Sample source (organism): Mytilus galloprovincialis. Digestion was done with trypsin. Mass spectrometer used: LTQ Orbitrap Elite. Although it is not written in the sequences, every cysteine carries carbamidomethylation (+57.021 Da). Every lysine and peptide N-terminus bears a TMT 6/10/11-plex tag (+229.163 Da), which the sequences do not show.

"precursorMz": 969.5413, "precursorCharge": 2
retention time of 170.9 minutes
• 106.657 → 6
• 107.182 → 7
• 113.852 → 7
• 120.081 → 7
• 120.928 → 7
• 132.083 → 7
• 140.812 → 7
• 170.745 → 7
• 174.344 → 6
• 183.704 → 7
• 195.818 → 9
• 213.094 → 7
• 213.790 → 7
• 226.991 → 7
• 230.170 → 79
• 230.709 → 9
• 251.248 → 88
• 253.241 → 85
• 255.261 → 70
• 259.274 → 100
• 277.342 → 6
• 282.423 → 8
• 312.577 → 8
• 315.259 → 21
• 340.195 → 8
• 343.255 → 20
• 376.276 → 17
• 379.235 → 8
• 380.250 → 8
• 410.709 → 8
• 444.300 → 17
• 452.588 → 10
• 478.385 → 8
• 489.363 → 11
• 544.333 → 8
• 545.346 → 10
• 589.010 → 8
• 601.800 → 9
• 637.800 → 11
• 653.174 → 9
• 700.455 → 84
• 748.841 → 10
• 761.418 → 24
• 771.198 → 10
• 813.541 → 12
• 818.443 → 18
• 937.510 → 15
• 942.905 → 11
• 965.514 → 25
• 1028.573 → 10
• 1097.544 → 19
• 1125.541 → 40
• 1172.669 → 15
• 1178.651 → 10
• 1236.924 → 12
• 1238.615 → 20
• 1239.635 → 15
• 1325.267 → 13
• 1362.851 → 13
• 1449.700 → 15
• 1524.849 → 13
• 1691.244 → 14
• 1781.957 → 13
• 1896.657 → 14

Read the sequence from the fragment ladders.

The precursor at m/z 969.5413, charge 2+, has a neutral mass of 1937.068 Da.

y ladder, starting at 19.018 for water plus a proton, read from the C-terminus:
y1 376.276: +357.258 = K(+229.16)
y2 489.363: +113.087 = L/I
y4 700.455: +211.092 = perhaps N + P (order unknown)
y5 813.541: +113.086 = L/I
Subtract the last y ion from the whole peptide (MH+): 1124.53 = an unresolved gap

b ladder from the N-terminus, baseline proton = 1.007:
b1 343.255: +342.248 = L/I with the terminal +229.16
b2 444.300: +101.045 = T
b3 545.346: +101.046 = T
b5 761.418: +216.072 = perhaps D + T, or E + S (order unknown)
b6 818.443: +57.025 = G
b7 965.514: +147.071 = F
b8 1125.541: +160.027 = C(+57.02)
b9 1238.615: +113.074 = L/I
b11 1449.700: +211.085 = perhaps N + P (order unknown)
(MH+ - H2O) less the final b ion: 470.36 = an unresolved gap

Reading, N- to C-terminus: LTT<216.072>GFCL<211.085>LK (unresolved stretches are given as masses). Read L as L or I.

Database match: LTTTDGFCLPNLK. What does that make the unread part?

The gap of 216.072 is TD, calculated 216.075.
The gap of 211.085 is PN, calculated 211.096.
Its calculated mass is 1937.070 Da, and the precursor gives 1937.068.

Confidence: 0.99
Fragment matches: 120.081 imm(F), 230.170 tag ion, 315.259 a1, 343.255 b1, 376.276 y1, 444.300 b2, 489.363 y2, 545.346 b3, 700.455 y4, 761.418 b5, 813.541 y5, 818.443 b6, 937.510 a7, 965.514 b7, 1097.544 a8, 1125.541 b8, 1238.615 b9, 1449.700 b11